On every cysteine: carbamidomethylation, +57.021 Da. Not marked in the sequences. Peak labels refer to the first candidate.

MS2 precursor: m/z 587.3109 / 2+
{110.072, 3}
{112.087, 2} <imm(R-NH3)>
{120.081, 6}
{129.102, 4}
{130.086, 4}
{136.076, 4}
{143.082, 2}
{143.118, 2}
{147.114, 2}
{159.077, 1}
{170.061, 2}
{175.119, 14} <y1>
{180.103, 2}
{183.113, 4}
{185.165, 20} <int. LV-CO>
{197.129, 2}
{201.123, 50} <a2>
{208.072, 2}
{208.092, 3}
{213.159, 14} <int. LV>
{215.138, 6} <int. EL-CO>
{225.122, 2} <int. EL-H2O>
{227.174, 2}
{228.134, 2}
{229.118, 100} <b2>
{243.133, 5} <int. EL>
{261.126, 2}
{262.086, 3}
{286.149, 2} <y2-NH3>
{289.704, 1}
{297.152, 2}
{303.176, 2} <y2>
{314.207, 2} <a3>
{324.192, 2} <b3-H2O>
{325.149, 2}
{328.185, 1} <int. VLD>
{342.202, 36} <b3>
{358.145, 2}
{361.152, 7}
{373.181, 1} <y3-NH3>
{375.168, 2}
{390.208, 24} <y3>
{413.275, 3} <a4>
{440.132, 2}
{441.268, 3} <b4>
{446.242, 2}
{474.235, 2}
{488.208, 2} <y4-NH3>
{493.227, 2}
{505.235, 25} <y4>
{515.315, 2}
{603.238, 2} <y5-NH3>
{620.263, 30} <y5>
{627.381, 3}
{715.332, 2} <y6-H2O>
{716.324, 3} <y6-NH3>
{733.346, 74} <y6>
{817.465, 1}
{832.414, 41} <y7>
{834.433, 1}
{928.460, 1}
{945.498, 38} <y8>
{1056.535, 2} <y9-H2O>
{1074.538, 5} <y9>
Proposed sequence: VELVLDDSQR
Posterior probability: 99%
Modifications: none; Formula: C49H84N14O19; Monoisotopic mass: 1172.6037 Da; Mass error: +3.0 ppm; Bond coverage: 9 of 9; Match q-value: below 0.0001; Observed mass: 1172.607 Da; Stretches of unproven order: none

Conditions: Digested with trypsin. Tandem mass spectra were obtained on Q Exactive by means of HCD fragmentation.